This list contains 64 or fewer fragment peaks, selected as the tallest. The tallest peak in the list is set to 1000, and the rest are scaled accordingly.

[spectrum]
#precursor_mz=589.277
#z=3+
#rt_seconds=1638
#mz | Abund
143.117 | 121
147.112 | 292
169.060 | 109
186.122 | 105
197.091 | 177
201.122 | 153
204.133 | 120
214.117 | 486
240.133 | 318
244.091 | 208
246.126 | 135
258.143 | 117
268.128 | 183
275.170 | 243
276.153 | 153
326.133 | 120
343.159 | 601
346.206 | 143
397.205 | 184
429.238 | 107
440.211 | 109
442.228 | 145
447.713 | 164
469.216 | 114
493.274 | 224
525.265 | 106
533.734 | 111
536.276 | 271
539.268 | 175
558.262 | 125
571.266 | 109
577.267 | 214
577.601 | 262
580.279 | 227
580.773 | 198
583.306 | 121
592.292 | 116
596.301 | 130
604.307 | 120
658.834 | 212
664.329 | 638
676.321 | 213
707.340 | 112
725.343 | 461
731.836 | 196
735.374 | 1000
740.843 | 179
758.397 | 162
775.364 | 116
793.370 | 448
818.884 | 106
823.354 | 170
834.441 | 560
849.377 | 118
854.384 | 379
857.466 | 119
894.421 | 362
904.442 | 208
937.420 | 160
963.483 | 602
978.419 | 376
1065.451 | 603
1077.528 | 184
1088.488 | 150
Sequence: EGVEKAEETEQM(+15.99)IEK 99%
Mods: oxidation on M12; Matched intensity: 31%; Bond coverage: 9 of 14; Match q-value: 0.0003; From protein: Synaptic vesicle membrane protein VAT-1 homolog-like (VAT1L, Q9HCJ6); Location: 4-18; Protein's organism: Homo sapiens; Residues whose order the peaks leave open: G2-V3, K5-E8, M12-I13
Fragment ions:
y1 +K	147.112
y2 +E	276.153
y4 +M(+15.99)I	536.276
y5 +Q	664.329
y6 +E	793.370
y7 +T	894.421
y7^2	447.713
y11^2	676.321
y12^2 +E	740.843
y14^2 +GV	818.884
y6-H2O	775.364
y12-H2O^2	731.836
b2-H2O	169.060
b3-H2O	268.128
b5-H2O	525.265
b6-H2O	596.301
b7-H2O	725.343
b8-H2O	854.384
a3	258.143

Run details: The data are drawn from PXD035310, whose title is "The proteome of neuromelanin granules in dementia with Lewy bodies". Origin (species): Homo sapiens. Exploratory study of the proteome of neuromelanin granules and the surrounding substantia nigra tissue, isolated by laser microdissection from post-mortem brains of dementia with Lewy bodies cases and healthy controls. Global label-free data-dependent proteomics was validated by targeted parallel reaction monitoring. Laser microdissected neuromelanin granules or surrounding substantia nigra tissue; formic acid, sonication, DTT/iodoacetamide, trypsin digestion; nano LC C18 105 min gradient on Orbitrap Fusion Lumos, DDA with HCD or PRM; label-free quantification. The peptides result from digestion with trypsin. How were the spectra acquired? On Orbitrap Fusion Lumos, using HCD.